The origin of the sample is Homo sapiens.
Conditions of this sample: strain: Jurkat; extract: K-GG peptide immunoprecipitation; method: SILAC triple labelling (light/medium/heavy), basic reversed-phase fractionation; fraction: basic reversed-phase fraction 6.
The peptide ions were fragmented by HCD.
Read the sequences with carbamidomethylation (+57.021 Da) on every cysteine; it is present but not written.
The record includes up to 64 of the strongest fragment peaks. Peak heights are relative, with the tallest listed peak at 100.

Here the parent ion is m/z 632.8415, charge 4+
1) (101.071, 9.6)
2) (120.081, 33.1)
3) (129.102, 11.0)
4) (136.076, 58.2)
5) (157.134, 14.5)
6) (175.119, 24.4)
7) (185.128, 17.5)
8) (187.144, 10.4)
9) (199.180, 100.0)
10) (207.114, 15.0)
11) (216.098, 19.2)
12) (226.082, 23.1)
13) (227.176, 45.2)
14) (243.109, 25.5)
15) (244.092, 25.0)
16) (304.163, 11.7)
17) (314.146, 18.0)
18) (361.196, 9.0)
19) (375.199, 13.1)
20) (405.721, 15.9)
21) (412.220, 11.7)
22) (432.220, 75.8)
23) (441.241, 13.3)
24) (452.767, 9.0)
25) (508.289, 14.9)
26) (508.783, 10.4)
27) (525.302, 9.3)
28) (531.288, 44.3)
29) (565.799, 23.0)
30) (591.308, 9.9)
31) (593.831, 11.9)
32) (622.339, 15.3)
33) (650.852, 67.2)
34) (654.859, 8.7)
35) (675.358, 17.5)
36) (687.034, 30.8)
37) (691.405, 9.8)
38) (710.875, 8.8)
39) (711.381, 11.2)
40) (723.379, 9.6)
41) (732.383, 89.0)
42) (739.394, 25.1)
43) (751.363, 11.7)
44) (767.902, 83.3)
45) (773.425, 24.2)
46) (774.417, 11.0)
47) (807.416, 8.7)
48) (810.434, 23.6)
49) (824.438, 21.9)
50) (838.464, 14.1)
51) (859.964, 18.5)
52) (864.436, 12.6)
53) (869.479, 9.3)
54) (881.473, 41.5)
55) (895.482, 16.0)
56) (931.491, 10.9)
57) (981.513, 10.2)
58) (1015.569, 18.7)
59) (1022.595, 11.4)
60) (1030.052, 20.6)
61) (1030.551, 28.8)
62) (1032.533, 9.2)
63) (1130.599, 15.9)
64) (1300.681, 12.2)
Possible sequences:
1) IINEPTAAAIAYGLDRRGAGERN[Deamidated]V: 0.90
Modifications: deamidation on N23
Molecular formula: C108H178N34O36
Theoretical neutral mass: 2527.3143 Da
Protein match: Heat shock 70 kDa protein 6 (HSPA6, P17066)
Taxon: Homo sapiens
Residues the ladder does not order: N3-E4, T6-A7, D15-V24
Matched peaks:
- 565.799: y10(2+)
- 622.339: y11(2+) +L
- 1300.681: y12 +G
- 650.852: y12(2+)
- 732.383: y13(2+) +Y
- 767.902: y14(2+) +A
- 824.438: y15(2+) +I
- 859.964: y16(2+) +A
- 895.482: y17(2+) +A
- 981.513: y19(2+) +TA
- 1030.052: y20(2+) +P
- 687.034: y20(3+)
- 227.176: b2 +II
- 739.394: b7
- 810.434: b8 +A
- 881.473: b9 +A
- 723.379: y13-H2O(2+)
- 864.436: b9-NH3
- 199.180: a2
- 157.134: internal AI-CO
- 185.128: internal AI
- 412.220: internal PTAAA
- 136.076: Imm-Y
- 1030.551: y20(2+)+i